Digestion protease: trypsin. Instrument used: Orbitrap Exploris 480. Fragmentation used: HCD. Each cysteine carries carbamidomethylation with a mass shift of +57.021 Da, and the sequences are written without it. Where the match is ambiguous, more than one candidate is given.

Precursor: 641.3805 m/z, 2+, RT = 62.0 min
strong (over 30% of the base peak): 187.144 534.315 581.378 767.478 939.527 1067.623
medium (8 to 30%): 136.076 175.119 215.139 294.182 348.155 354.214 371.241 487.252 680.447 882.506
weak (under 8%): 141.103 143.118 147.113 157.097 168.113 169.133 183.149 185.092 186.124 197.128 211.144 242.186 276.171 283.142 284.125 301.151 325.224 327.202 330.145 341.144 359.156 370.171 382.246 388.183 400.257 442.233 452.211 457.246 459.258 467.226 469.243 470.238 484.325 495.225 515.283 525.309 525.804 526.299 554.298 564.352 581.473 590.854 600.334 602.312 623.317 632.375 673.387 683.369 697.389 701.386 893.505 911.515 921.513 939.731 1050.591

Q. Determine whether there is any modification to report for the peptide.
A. No, none to report.

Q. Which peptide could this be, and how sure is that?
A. TLKGDSVPIPVR - 99%

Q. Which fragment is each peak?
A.
175.12  y1
183.15  PI-CO internal
186.12  KG internal
187.14  a2
197.13  b2-H2O
211.14  PI internal
215.14  b2
242.19  LK internal
301.15  KGD internal
325.22  b3-H2O
354.21  y3-NH3
359.16  GDSV internal
371.24  y3
382.25  b4-H2O
388.18  KGDS internal
400.26  b4
484.33  y4
515.28  b5
525.31  y10-H2O++
525.80  y10-NH3++
534.32  y10++
564.35  y5-NH3
581.38  y5
590.85  y11++
602.31  b6
632.38  p-H2O++
673.39  a7
680.45  y6
683.37  b7-H2O
701.39  b7
767.48  y7
882.51  y8
893.51  b9-H2O
911.52  b9
921.51  y9-H2O
939.53  y9
1050.59  y10-NH3
1067.62  y10